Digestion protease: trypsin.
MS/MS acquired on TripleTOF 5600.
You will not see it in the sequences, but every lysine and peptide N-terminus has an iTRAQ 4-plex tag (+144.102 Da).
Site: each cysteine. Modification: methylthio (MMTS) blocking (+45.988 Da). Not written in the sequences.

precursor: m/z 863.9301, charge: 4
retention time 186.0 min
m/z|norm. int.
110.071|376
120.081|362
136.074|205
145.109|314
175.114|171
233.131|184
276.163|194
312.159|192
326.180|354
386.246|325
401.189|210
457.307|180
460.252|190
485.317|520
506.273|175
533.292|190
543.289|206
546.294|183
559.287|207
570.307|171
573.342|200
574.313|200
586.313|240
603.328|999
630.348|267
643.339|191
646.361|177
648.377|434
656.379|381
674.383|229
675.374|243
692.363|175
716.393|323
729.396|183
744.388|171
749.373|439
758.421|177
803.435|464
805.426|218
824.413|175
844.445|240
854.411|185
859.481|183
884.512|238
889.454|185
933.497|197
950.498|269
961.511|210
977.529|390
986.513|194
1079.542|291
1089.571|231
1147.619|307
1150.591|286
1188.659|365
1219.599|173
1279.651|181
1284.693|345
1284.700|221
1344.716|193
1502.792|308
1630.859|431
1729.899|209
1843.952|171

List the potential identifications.
LQVYLTDLGHFAQVNQAMEAEFSIPYPAR
Certainty: 0.99
Other candidates: n/a

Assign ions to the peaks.
y4 at 506.273, y5 +P at 603.328, y7 +SI at 803.435, y8 +F at 950.498, y9 +E at 1079.542, y10 +A at 1150.591, y11 +E at 1279.651, b2 +LQ at 386.246, b3 +V at 485.317, b4 +Y at 648.377, b7 +LTD at 977.529, b9 +LG at 1147.619, b10 +H at 1284.700, b11(2+) +F at 716.393, b12 +A at 1502.792, b13 +Q at 1630.859, b14 +V at 1729.899, b15 +N at 1843.952, b16(2+) +Q at 986.513, y3-NH3 at 326.180, y8-NH3 at 933.497, immonium H at 110.071, immonium F at 120.081, immonium Y at 136.074, whole tag at 145.109

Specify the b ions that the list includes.
b2, b3, b4, b7, b9, b10, b11, b12, b13, b14, b15 and b16.

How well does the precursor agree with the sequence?
Against the calculated m/z of 863.9412, the error is -12.8 ppm.